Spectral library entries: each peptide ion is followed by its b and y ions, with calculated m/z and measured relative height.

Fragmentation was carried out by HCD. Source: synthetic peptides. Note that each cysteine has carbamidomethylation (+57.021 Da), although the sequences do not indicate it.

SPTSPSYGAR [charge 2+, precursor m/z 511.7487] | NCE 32
> 175.119; 3 (y1+)
> 185.092; 23 (b2+)
> 286.140; 9 (b3+)
> 303.178; 3 (y3+)
> 325.666; 26 (y6++)
> 369.182; 4 (y7++)
> 373.172; 7 (b4+)
> 466.241; 4 (y4+)
> 468.233; 23 (y9++)
> 553.273; 10 (y5+)
> 650.326; 100 (y6+)
> 737.358; 53 (y7+)
> 838.405; 52 (y8+)
> 848.378; 3 (b9+)
> 935.458; 2 (y9+)

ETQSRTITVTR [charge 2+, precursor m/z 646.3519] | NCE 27
> 175.119; 43 (y1+)
> 231.098; 4 (b2+)
> 276.167; 11 (y2+)
> 375.235; 8 (y3+)
> 476.283; 15 (y4+)
> 531.307; 3 (y9++)
> 559.296; 4 (b10++)
> 581.831; 100 (y10++)
> 589.367; 10 (y5+)
> 602.289; 8 (b5+)
> 690.414; 22 (y6+)
> 816.421; 6 (b7+)
> 917.469; 15 (b8+)
> 1016.537; 18 (b9+)
> 1117.585; 32 (b10+)

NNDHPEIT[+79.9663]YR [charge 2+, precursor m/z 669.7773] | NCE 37
> 175.119; 100 (y1+)
> 229.093; 57 (b2+)
> 338.182; 92 (y2+)
> 344.120; 69 (b3+)
> 481.179; 91 (b4+)
> 707.274; 14 (b6+)

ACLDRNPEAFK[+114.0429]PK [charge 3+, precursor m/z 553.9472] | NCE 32
> 147.113; 22 (y1+)
> 232.075; 59 (b2+)
> 244.166; 100 (y2+)
> 345.159; 3 (b3+)
> 365.669; 7 (b6++)
> 414.195; 3 (b7++)
> 465.756; 10 (y7++)
> 478.716; 4 (b8++)
> 486.303; 31 (y3+)
> 600.828; 13 (y9++)
> 616.287; 10 (b5+)
> 633.372; 26 (y4+)
> 658.341; 36 (y10++)
> 704.409; 72 (y5+)
> 714.883; 88 (y11++)
> 730.330; 63 (b6+)
> 794.899; 7 (y12++)
> 833.452; 13 (y6+)
> 930.504; 7 (y7+)
> 956.425; 9 (b8+)
> 1027.463; 4 (b9+)
> 1044.547; 4 (y8+)

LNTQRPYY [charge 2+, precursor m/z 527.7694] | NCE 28
> 182.081; 20 (y1+)
> 228.134; 44 (b2+)
> 307.174; 1 (b5++)
> 329.182; 8 (b3+)
> 345.145; 4 (y2+)
> 355.701; 2 (b6++)
> 414.206; 6 (y6++)
> 437.233; 6 (b7++)
> 442.197; 15 (y3+)
> 471.227; 3 (y7++)
> 598.298; 25 (y4+)
> 613.342; 15 (b5+)
> 726.357; 29 (y5+)
> 827.405; 100 (y6+)
> 873.458; 9 (b7+)
> 941.448; 39 (y7+)

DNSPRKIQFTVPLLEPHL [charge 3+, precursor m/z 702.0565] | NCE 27
> 132.102; 4 (y1+)
> 230.077; 11 (b2+)
> 269.161; 11 (y2+)
> 317.109; 7 (b3+)
> 366.214; 67 (y3+)
> 409.742; 41 (y7++)
> 470.254; 7 (b8++)
> 495.256; 4 (y4+)
> 543.788; 4 (b9++)
> 594.312; 15 (b10++)
> 608.340; 11 (y5+)
> 643.846; 44 (b11++)
> 692.373; 7 (b12++)
> 721.424; 4 (y6+)
> 748.915; 7 (b13++)
> 805.457; 4 (b14++)
> 811.442; 7 (b7+)
> 818.477; 100 (y7+)
> 869.978; 26 (b15++)
> 917.545; 7 (y8+)
> 939.501; 4 (b8+)
> 1018.593; 4 (y9+)
> 1286.685; 11 (b11+)

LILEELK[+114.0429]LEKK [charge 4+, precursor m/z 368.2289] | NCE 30
> 147.113; 74 (y1+)
> 227.175; 100 (b2+)
> 275.208; 83 (y2+)
> 340.259; 17 (b3+)
> 380.240; 40 (y5++)
> 404.250; 38 (y3+)
> 436.782; 43 (y6++)
> 469.302; 14 (b4+)
> 501.303; 29 (y7++)
> 517.334; 65 (y4+)
> 565.824; 57 (y8++)
> 598.345; 12 (b5+)
> 622.366; 34 (y9++)
> 759.472; 41 (y5+)
> 872.556; 25 (y6+)
> 1001.599; 12 (y7+)

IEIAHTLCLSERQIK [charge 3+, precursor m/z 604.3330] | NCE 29
> 147.113; 44 (y1+)
> 243.134; 83 (b2+)
> 260.197; 61 (y2+)
> 272.682; 3 (y4++)
> 356.218; 14 (b3+)
> 427.255; 6 (b4+)
> 564.314; 6 (b5+)
> 573.819; 11 (y9++)
> 624.342; 33 (y10++)
> 665.362; 3 (b6+)
> 692.872; 72 (y11++)
> 728.390; 78 (y12++)
> 760.431; 11 (y6+)
> 776.401; 22 (b13++)
> 784.932; 100 (y13++)
> 832.943; 6 (b14++)
> 849.454; 53 (y14++)
> 873.515; 8 (y7+)
> 1033.546; 14 (y8+)
> 1146.630; 11 (y9+)
> 1247.678; 8 (y10+)

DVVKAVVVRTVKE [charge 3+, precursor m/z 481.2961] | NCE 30
> 148.060; 100 (y1+)
> 215.103; 66 (b2+)
> 276.155; 15 (y2+)
> 314.171; 10 (b3+)
> 375.224; 1 (y3+)
> 415.758; 6 (y7++)
> 465.293; 10 (y8++)
> 483.808; 5 (b9++)
> 500.811; 49 (y9++)
> 513.303; 11 (b5+)
> 534.332; 6 (b10++)
> 564.859; 83 (y10++)
> 583.866; 18 (b11++)
> 612.372; 12 (b6+)
> 614.393; 59 (y11++)
> 632.373; 10 (y5+)
> 647.914; 30 (b12++)
> 731.441; 14 (y6+)
> 830.509; 18 (y7+)
> 929.578; 11 (y8+)
> 1000.615; 21 (y9+)

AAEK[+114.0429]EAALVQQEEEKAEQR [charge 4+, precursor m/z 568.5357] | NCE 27
> 143.081; 12 (b2+)
> 175.119; 8 (y1+)
> 272.124; 3 (b3+)
> 303.178; 7 (y2+)
> 425.537; 7 (y10+++)
> 432.220; 5 (y3+)
> 445.222; 3 (y7++)
> 449.735; 9 (b8++)
> 458.560; 9 (y11+++)
> 496.255; 12 (y12+++)
> 503.257; 7 (y4+)
> 509.744; 4 (y8++)
> 514.262; 9 (b4+)
> 519.934; 4 (y13+++)
> 563.299; 11 (b10++)
> 573.773; 21 (y9++)
> 637.802; 70 (y10++)
> 643.305; 12 (b5+)
> 667.340; 9 (y16+++)
> 687.336; 100 (y11++)
> 714.342; 17 (b6+)
> 734.033; 6 (y18+++)
> 743.878; 41 (y12++)
> 779.397; 23 (y13++)
> 785.379; 46 (b7+)
> 814.916; 7 (y14++)
> 879.437; 7 (y15++)
> 889.437; 8 (y7+)
> 898.463; 36 (b8+)
> 1018.480; 7 (y8+)

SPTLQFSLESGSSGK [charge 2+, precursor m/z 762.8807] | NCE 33
> 147.113; 23 (y1+)
> 185.092; 37 (b2+)
> 204.134; 17 (y2+)
> 286.140; 46 (b3+)
> 291.166; 21 (y3+)
> 378.198; 15 (y4+)
> 399.224; 18 (b4+)
> 435.220; 27 (y5+)
> 522.252; 56 (y6+)
> 527.282; 21 (b5+)
> 651.294; 36 (y7+)
> 674.351; 10 (b6+)
> 719.365; 11 (y14++)
> 761.383; 3 (b7+)
> 764.378; 21 (y8+)
> 851.411; 70 (y9+)
> 998.479; 100 (y10+)
> 1126.537; 50 (y11+)
> 1239.622; 28 (y12+)
> 1340.669; 21 (y13+)

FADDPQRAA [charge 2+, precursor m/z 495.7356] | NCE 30
> 219.113; 39 (b2+)
> 271.656; 7 (y5++)
> 317.193; 5 (y3+)
> 334.140; 13 (b3+)
> 415.693; 3 (b7++)
> 445.252; 2 (y4+)
> 449.167; 13 (b4+)
> 451.212; 3 (b8++)
> 542.305; 100 (y5+)
> 657.331; 20 (y6+)
> 772.358; 66 (y7+)
> 830.379; 2 (b7+)
> 843.396; 29 (y8+)

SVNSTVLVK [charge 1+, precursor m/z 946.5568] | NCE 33
> 147.113; 37 (y1+)
> 187.108; 40 (b2+)
> 246.181; 37 (y2+)
> 301.151; 100 (b3+)
> 359.265; 89 (y3+)
> 388.183; 32 (b4+)
> 458.334; 54 (y4+)
> 489.230; 40 (b5+)
> 559.381; 23 (y5+)
> 588.299; 43 (b6+)
> 646.413; 22 (y6+)
> 701.383; 28 (b7+)
> 760.456; 22 (y7+)
> 800.451; 8 (b8+)

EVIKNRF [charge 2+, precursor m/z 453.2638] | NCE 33
> 166.086; 1 (y1+)
> 229.118; 22 (b2+)
> 282.666; 11 (y4++)
> 322.187; 4 (y2+)
> 339.208; 22 (y5++)
> 370.724; 26 (b6++)
> 388.742; 8 (y6++)
> 436.230; 49 (y3+)
> 564.325; 100 (y4+)
> 677.409; 91 (y5+)
> 740.441; 2 (b6+)
> 776.478; 3 (y6+)